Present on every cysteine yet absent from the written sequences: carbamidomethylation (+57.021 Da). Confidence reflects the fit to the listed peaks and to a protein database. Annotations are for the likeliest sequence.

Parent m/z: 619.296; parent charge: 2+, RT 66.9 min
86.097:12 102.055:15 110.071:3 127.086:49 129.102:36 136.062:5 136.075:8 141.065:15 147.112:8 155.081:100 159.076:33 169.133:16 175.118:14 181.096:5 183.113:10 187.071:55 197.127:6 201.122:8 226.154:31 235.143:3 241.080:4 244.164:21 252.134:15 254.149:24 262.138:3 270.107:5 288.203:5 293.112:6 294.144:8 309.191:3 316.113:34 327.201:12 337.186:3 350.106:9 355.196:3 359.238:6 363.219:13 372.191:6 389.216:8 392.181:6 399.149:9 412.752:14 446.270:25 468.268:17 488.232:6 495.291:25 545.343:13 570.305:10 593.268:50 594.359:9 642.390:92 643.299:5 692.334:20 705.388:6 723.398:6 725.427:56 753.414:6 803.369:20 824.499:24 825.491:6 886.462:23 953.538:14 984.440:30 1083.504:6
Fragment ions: y1 at 175.118, y2 at 288.203, y3 at 359.238, y4 at 446.270, y5 at 545.343, y6 at 642.390, b2 at 187.071, b3 at 316.113, y7-H3PO4 at 725.427, y7-H3PO4++ at 363.219, y8-H3PO4 at 824.499, y8-H3PO4++ at 412.752, y9-H3PO4 at 953.538, a2 at 159.076, prec-H3PO4++ at 570.305, int. PVSA at 355.196, immonium L/I at 86.097, immonium E at 102.055
Proposed peptides:
- GEEVT(+79.97)PVSAIR - 0.99
Backbone bonds with an ion: 8 of 10

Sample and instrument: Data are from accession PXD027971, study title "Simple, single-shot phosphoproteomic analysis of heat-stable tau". The study's record names Macaca mulatta and Rattus norvegicus. The sample: material: dorsolateral prefrontal cortex; time: 25.3 years of age; age group: aged; extract: heat-stable fraction, TiO2 phosphopeptide enrichment. Digestion was done with trypsin. The instrument in this experiment was Q Exactive.